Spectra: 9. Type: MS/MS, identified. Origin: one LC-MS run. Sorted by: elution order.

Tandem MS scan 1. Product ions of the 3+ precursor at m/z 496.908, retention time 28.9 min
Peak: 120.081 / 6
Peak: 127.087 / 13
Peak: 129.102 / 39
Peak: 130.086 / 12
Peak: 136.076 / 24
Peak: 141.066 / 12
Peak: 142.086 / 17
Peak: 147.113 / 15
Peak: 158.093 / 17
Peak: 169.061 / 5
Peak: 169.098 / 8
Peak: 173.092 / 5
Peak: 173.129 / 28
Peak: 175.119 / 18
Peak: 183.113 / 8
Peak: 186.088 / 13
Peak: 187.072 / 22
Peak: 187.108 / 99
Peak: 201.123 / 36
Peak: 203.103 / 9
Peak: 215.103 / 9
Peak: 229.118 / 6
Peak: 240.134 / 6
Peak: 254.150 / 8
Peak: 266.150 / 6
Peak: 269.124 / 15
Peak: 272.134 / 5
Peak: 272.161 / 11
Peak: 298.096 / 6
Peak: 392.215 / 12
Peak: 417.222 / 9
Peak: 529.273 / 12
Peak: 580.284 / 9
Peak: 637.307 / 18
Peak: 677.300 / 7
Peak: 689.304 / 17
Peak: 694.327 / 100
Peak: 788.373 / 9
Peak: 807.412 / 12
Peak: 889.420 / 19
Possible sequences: {"DVNATVTVC(cam)HSGTK": "very strong"}
Mods: carbamidomethylation on C9
Fragment matches:
129.10 y1-18
130.09 y1-17
147.11 y1
187.11 a2
215.10 b2
254.15 int. ATV-18
272.16 int. ATV
392.22 y4
529.27 y5
689.30 y6
788.37 y7
889.42 y8

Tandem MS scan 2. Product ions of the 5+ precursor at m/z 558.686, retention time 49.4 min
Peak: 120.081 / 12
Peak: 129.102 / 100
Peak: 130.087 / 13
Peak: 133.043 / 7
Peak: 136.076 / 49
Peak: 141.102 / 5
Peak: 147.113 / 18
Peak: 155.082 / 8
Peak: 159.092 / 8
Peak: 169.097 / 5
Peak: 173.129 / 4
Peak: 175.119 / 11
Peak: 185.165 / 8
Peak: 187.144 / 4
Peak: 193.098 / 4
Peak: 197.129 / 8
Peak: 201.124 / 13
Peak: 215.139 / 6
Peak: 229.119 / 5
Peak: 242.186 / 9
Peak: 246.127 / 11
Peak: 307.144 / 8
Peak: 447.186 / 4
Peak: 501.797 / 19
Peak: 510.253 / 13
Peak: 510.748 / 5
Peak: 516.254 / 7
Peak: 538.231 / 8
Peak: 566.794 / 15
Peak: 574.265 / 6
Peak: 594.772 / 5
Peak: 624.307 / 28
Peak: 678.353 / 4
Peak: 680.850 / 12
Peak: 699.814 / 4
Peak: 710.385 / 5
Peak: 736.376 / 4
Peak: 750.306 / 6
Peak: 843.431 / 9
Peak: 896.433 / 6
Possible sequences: {"IKPGSM(ox)GKPAPGYEIDIIRPDGSSC(cam)K": "strong"}
Mods: oxidation on M6 and carbamidomethylation on C25
Fragment matches:
129.10 y1-18
130.09 y1-17
133.04 imm(C(cam))
136.08 imm(Y)
147.11 y1
242.19 b2
307.14 y2
447.19 int. PGYE
510.25 y9^2
538.23 y5
566.79 y10^2
574.27 int. PGSM(ox)GK
624.31 y11^2
680.85 y12^2
750.31 y7

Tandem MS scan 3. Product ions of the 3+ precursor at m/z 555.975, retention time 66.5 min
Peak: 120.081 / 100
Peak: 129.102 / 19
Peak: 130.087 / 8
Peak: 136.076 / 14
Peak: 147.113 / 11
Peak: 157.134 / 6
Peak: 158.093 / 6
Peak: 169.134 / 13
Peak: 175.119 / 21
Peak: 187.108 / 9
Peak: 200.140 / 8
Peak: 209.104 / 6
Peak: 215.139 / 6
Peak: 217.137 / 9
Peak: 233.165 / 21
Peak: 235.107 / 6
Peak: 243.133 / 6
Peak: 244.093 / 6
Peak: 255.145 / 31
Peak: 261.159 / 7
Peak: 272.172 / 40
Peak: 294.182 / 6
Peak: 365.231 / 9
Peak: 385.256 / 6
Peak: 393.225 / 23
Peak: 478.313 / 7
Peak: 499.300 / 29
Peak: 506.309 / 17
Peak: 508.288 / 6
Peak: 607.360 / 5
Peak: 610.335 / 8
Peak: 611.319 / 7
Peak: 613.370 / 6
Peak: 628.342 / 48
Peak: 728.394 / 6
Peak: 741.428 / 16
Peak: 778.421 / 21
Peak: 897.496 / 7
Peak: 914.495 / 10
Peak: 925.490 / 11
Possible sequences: {"ALAHITGGGFIENIPR": "very strong"}
Mods: none
Fragment matches:
120.08 imm(F)
157.13 a2
158.09 y1-17
175.12 y1
209.10 int. AH
215.14 int. IT
233.17 int. FI-28
243.13 int. IE
244.09 int. EN
255.15 y2-17
261.16 int. FI
272.17 y2
365.23 a4
385.26 y3
393.23 b4
478.31 a5
499.30 y4
506.31 b5
607.36 b6
610.34 y5-18
611.32 y5-17
628.34 y5
741.43 y6
778.42 b9
897.50 a10
925.49 b10

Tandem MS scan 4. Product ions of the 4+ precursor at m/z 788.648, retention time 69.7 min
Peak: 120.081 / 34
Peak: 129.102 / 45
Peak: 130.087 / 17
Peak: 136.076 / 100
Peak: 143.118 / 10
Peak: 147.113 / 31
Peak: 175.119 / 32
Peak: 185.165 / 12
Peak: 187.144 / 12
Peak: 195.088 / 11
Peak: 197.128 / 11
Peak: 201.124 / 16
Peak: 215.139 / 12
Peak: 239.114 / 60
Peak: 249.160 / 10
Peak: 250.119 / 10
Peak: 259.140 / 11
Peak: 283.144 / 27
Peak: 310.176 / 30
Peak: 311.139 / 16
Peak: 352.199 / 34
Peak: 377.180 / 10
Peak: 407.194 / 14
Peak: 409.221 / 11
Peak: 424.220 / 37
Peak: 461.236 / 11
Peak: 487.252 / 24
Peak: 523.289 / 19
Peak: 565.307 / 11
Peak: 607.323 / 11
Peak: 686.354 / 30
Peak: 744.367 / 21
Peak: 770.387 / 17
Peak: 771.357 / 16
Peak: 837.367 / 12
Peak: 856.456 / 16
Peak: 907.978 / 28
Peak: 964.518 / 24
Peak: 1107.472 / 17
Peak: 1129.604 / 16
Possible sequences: {"THIGPTDDNSSVIYLRPETAQGIYVNYK": "strong"}
Mods: none
Fragment matches:
129.10 y1-18
130.09 y1-17
136.08 imm(Y)
147.11 y1
239.11 b2
310.18 y2
352.20 b3
377.18 int. YVN
407.19 y3-17
409.22 b4
424.22 y3
523.29 y4
607.32 b6
686.35 y5
856.46 y7
907.98 y15^2
964.52 y16^2
1107.47 b11-18

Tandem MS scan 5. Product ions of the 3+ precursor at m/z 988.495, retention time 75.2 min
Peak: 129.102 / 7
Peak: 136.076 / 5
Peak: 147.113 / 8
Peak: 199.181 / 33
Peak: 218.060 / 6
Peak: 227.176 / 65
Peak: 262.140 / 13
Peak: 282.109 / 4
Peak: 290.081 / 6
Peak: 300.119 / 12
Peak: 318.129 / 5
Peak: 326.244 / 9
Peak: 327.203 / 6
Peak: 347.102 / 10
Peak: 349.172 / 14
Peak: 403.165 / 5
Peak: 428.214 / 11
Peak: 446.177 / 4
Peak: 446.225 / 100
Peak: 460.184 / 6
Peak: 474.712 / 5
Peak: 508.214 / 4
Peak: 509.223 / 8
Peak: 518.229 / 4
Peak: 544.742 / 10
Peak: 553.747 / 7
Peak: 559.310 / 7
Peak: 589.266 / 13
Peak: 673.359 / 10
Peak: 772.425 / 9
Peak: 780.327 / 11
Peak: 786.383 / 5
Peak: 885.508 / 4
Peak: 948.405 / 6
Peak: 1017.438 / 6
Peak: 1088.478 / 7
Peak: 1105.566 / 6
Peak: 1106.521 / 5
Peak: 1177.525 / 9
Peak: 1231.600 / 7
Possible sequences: {"ILVPDSAHGTNPASAAMVGC(cam)EIVNIPSDK": "strong"}
Mods: carbamidomethylation on C20
Fragment matches:
129.10 y1-18
147.11 y1
199.18 a2
218.06 int. GC(cam)
227.18 b2
262.14 y2
282.11 int. PDS-18
290.08 int. C(cam)E
300.12 int. PDS
326.24 b3
327.20 int. IVN
347.10 int. GC(cam)E
349.17 y3
403.17 int. C(cam)EI
428.21 y4-18
446.23 y4
460.18 int. GC(cam)EI
508.21 int. PDSAH
559.31 y5
673.36 y6
772.43 y7
885.51 y8
1105.57 b11
1231.60 y11

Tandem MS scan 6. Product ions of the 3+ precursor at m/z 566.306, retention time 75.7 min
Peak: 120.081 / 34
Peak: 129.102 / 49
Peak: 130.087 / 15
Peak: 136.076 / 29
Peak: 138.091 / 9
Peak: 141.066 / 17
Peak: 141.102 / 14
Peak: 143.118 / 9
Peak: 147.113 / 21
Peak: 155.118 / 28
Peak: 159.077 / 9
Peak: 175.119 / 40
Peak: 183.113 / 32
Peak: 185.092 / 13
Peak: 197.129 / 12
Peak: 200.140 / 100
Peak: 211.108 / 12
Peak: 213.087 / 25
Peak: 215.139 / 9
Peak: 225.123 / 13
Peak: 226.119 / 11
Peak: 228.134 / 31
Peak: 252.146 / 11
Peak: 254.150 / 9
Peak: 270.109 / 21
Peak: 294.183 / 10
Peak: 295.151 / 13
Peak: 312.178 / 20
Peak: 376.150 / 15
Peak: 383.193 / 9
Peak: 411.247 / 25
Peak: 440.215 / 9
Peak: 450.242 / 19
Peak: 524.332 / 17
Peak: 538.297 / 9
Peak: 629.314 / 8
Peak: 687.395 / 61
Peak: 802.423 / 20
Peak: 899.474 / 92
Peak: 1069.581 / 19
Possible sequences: {"NLGTELGLPDYLVHR": "very strong"}
Mods: none
Fragment matches:
136.08 imm(Y)
141.07 int. GT-18
159.08 int. GT
175.12 y1
185.09 int. PD-28
200.14 a2
211.11 b2-17
213.09 int. PD
228.13 b2
295.15 y2-17
312.18 y2
376.15 int. PDY
383.19 int. GLPD
411.25 y3
450.24 y7^2
524.33 y4
687.40 y5
802.42 y6
899.47 y7
1069.58 y9

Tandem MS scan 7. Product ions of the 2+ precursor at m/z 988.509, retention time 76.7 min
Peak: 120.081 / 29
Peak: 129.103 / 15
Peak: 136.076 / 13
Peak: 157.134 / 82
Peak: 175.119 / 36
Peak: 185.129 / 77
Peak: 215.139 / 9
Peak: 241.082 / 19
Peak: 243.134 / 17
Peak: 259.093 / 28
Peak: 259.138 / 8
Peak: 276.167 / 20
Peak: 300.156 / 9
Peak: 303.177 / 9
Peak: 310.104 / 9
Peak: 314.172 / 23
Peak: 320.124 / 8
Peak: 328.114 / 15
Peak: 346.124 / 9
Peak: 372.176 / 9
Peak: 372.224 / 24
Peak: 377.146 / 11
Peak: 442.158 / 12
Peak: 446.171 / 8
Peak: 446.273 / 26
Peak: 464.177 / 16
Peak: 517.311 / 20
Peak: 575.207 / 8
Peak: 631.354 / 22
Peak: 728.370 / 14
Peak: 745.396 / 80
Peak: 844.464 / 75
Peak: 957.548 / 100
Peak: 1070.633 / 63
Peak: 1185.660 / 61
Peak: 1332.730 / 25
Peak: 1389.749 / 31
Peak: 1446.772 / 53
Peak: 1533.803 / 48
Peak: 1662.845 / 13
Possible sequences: {"ALEESGGFDILVNNAGITR": "very strong"}
Mods: none
Fragment matches:
120.08 imm(F)
157.13 a2
175.12 y1
185.13 b2
215.14 int. IT
241.08 int. EE-18
243.13 int. LE
259.09 int. EE
259.14 y2-17
276.17 y2
314.17 b3
320.12 int. GFD
328.11 int. EES-18
346.12 int. EES
372.18 int. LEE
372.22 y3-17
377.15 int. GGFD
446.27 y4
517.31 y5
631.35 y6
728.37 y7-17
745.40 y7
844.46 y8
957.55 y9
1070.63 y10
1185.66 y11
1332.73 y12
1389.75 y13
1446.77 y14
1533.80 y15
1662.85 y16

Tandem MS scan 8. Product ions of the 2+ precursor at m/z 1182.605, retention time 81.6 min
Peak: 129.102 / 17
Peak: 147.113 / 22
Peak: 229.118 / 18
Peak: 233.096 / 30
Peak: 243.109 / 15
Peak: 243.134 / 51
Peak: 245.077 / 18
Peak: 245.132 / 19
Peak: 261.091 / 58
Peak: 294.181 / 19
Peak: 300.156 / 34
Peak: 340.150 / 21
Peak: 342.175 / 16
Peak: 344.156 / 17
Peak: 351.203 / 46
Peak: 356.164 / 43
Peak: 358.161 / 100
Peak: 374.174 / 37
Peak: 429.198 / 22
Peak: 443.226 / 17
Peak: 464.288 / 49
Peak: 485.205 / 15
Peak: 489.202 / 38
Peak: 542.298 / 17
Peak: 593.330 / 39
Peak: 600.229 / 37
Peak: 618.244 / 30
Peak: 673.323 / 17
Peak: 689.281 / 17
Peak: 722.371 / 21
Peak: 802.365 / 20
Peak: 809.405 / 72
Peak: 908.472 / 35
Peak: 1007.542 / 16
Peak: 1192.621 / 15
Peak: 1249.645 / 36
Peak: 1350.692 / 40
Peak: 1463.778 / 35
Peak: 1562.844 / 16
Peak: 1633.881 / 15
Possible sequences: {"EMLEDIAVLTGGQVVSEELGFK": "very strong"}
Mods: none
Fragment matches:
129.10 y1-18
147.11 y1
229.12 int. DI
233.10 a2
243.11 int. GGQ
243.13 int. LE
245.08 int. ED
245.13 int. ML
261.09 b2
294.18 y2
300.16 int. DIA
340.15 int. LED-18
342.18 int. GGQV
344.16 int. TGGQ
351.20 y3
356.16 b3-18
358.16 int. LED
374.17 b3
429.20 int. EDIA
464.29 y4
485.21 b4-18
489.20 int. MLED
593.33 y5
600.23 b5-18
618.24 b5
722.37 y6
802.37 b7
809.41 y7
908.47 y8
1007.54 y9
1192.62 y11
1249.65 y12
1350.69 y13
1463.78 y14
1562.84 y15
1633.88 y16

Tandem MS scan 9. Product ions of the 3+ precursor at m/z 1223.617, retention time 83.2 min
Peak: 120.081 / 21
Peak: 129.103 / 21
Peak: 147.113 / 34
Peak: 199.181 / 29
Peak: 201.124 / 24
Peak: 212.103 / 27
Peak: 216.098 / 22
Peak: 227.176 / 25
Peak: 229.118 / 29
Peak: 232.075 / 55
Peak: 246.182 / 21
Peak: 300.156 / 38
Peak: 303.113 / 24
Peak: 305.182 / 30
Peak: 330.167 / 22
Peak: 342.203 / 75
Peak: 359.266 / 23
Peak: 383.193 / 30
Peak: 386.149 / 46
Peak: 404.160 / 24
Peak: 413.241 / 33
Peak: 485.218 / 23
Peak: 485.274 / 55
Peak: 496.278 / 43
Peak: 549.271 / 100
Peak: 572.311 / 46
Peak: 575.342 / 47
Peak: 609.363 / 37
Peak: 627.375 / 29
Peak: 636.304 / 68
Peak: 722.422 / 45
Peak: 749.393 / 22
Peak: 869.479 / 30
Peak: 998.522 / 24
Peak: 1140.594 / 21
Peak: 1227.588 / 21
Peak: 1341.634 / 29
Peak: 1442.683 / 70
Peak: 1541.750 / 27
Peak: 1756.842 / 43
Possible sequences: {"LIDLATLTGAC(cam)VSALGEQVSGAVTNNDEFFSELVK": "strong"}
Mods: carbamidomethylation on C11
Fragment matches:
120.08 imm(F)
129.10 y1-18
147.11 y1
199.18 a2
201.12 int. VT
216.10 int. TN
227.18 b2
229.12 int. ID
232.08 int. AC(cam)
246.18 y2
300.16 int. DLA
330.17 int. SEL
342.20 b3
359.27 y3
413.24 int. IDLA
575.34 y5
609.36 b6-18
627.38 b6
869.48 y7
998.52 y8
1227.59 y10
1341.63 y11
1442.68 y12
1541.75 y13
1756.84 y16

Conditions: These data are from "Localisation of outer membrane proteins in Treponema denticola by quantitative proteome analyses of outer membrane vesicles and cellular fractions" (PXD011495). Derived from Treponema denticola ATCC 35405. Sample details: strain: ATCC 35405. The protein sample was treated with trypsin for digestion. Data were collected with HCD fragmentation on Q Exactive.